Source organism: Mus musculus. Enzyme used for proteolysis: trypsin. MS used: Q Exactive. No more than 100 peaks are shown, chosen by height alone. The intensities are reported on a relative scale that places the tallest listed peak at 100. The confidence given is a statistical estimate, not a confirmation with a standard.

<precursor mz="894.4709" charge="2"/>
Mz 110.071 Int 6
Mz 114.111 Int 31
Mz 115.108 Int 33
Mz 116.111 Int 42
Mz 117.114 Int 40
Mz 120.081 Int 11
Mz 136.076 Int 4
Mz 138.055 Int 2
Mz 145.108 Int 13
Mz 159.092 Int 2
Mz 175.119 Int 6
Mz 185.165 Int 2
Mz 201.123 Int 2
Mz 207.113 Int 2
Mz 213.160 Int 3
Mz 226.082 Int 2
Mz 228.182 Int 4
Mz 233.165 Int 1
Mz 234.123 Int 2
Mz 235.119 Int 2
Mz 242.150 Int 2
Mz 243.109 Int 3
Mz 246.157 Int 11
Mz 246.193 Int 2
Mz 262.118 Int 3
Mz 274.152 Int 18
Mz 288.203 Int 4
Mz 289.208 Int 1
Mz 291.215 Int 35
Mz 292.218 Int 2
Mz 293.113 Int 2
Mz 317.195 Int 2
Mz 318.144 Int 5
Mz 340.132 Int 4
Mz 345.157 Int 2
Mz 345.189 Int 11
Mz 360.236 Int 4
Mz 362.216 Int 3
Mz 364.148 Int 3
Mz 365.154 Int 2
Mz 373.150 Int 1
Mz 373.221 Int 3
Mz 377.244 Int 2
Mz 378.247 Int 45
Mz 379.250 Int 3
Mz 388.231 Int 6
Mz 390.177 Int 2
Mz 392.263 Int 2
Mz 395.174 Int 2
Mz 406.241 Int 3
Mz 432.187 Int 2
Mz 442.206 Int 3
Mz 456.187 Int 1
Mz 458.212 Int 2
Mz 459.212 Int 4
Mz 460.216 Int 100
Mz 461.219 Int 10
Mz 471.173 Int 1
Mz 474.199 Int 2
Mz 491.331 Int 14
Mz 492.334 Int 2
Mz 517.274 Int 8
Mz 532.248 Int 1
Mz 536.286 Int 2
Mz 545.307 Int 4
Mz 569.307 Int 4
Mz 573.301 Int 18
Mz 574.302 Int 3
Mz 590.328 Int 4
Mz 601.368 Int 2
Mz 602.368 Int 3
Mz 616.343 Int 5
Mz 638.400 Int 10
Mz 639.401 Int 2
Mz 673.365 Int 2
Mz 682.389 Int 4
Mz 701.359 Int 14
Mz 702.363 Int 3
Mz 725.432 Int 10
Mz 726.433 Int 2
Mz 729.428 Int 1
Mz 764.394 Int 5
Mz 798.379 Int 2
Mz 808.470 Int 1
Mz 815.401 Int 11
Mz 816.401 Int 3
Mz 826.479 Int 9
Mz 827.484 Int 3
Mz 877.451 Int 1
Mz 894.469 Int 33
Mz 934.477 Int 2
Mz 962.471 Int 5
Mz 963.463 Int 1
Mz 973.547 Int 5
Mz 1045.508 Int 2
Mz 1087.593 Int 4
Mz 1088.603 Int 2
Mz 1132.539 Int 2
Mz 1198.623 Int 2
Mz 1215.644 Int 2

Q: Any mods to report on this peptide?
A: Yes, specifically an iTRAQ 4-plex tag on the N-terminus and an iTRAQ 4-plex tag on K13.

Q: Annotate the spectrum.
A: tag reporter (114.11) | tag reporter (115.11) | tag reporter (116.11) | tag reporter (117.11) | immonium F (120.08) | whole tag (145.11) | IS internal (201.12) | NF-CO internal (234.12) | IQ internal (242.15) | QN internal (243.11) | a1 (246.16) | NF internal (262.12) | b1 (274.15) | y1 (291.22) | y1 iso1 (292.22) | a2 (317.20) | b2 (345.19) | y2-H2O (360.24) | y2 (378.25) | y2 iso1 (379.25) | QNF internal (390.18) | b3-H2O (442.21) | b3 (460.22) | b3 iso1 (461.22) | y3 (491.33) | y3 iso1 (492.33) | a4 (545.31) | b4 (573.30) | b4 iso1 (574.30) | y4 (638.40) | y4 iso1 (639.40) | a5 (673.37) | b5 (701.36) | b5 iso1 (702.36) | y5 (725.43) | y5 iso1 (726.43) | b6-NH3 (798.38) | y6-H2O (808.47) | b6 (815.40) | b6 iso1 (816.40) | y6 (826.48) | y6 iso1 (827.48) | prec^2 (894.47) | a7 (934.48) | b7 (962.47) | y7 (973.55) | b8-H2O (1045.51) | y8 (1087.59) | y8 iso1 (1088.60) | b9-H2O (1132.54) | y9-NH3 (1198.62) | y9 (1215.64)

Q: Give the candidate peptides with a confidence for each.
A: [iTRAQ4plex]-EADIQNFTSFISK[iTRAQ4plex] (prob. 99%)

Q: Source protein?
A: Enoyl-CoA delta isomerase 1, mitochondrial (Eci1, P42125), residues 258 to 270.